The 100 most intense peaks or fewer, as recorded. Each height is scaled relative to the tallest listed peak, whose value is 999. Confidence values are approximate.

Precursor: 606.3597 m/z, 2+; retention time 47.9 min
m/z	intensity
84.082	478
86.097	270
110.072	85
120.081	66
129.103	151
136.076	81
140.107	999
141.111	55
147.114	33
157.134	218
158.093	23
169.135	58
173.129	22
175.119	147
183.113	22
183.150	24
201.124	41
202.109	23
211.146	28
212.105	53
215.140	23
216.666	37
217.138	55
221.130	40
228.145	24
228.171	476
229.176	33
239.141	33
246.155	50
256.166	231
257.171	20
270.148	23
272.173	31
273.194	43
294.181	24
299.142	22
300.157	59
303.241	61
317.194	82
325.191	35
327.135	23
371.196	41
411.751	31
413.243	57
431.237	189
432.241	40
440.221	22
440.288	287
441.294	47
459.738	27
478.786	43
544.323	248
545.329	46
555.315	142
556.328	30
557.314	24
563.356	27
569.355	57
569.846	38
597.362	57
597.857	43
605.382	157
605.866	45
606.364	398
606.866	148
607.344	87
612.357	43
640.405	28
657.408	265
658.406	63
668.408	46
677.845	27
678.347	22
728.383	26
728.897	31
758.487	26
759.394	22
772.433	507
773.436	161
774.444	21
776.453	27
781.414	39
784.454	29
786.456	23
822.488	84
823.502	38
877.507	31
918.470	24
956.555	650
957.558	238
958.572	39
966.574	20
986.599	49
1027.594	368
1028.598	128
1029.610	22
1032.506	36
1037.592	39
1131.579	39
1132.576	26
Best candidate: K(+56.03)AK(+56.03)DIINAAR (prob. 85%) or (+56.03)-KAK(+56.03)DIINAAR (prob. 5%)
These differ only in where the modification sits.
PTMs: propionylation on K1 and propionylation on K3; Chemical formula: C53H94N16O16; Calculated mass: 1210.7034 Da; Mass error: +1.2 ppm; Intensity explained: 59%; Protein match: Selenocysteine lyase (SCLY, Q96I15); Residues: 70-79; Taxon: Homo sapiens; Residues whose order the peaks leave open: none
Fragment ions for the leading candidate: 86.097 [imm L/I] | 157.134 [a1] | 158.093 [y1-NH3] | 175.119 [y1] | 228.145 [y2-H2O] | 228.171 [a2] | 229.176 [a2 13C] | 239.141 [b2-NH3] | 246.155 [y2] | 256.166 [b2] | 257.171 [b2 13C] | 300.157 [int. K(+56.03)D] | 317.194 [y3] | 371.196 [int. AK(+56.03)D] | 413.243 [int. K(+56.03)DI] | 431.237 [y4] | 432.241 [y4 13C] | 440.288 [b3] | 441.294 [b3 13C] | 478.786 [y8++] | 544.323 [y5] | 545.329 [y5 13C] | 555.315 [b4] | 606.364 [precursor++] | 606.866 [precursor++ 13C] | 657.408 [y6] | 658.406 [y6 13C] | 772.433 [y7] | 773.436 [y7 13C] | 774.444 [y7 13C2] | 956.555 [y8] | 957.558 [y8 13C] | 1027.594 [y9] | 1028.598 [y9 13C] | 1029.610 [y9 13C2]

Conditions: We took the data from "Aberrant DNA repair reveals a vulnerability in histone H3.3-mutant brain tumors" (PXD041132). Sample organism: Homo sapiens. Sample details: strain: U2OS; material: cells (histone gel bands from total extract). enzyme=trypsin. The peptide ions were fragmented by HCD; the mass spectrometer was Q Exactive HF.